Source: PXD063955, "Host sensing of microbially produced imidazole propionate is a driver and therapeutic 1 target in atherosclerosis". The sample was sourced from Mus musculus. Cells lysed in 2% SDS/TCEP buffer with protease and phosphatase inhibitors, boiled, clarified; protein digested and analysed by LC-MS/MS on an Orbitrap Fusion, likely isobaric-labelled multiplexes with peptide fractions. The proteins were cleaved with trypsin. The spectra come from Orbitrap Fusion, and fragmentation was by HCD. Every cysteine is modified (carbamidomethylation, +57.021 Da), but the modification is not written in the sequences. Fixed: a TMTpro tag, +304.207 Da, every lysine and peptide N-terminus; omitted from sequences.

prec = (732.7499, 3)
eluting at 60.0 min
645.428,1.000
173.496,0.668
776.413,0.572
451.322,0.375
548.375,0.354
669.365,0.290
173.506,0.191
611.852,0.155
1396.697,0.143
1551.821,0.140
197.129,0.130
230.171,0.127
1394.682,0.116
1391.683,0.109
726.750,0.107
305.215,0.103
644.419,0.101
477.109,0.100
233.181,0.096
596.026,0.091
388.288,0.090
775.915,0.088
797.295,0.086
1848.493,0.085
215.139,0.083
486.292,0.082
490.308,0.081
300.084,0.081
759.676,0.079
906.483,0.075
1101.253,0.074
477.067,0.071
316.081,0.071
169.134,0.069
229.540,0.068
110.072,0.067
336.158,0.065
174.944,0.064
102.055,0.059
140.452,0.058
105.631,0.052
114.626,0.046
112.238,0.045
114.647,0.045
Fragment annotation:
102.055 → imm E
305.215 → tag ion
451.322 → y1
548.375 → y2
611.852 → b6 2+
645.428 → y3
669.365 → b7 2+
726.750 → precursor-H2O 3+
776.413 → b9 2+
1551.821 → b9
Peptide candidates:
1. KGPSEDDVDPPK - 90%
Modifications: only the fixed ones
Theoretical neutral mass: 2195.2255 Da
Mass error: +1.1 ppm
Protein's organism: Mus musculus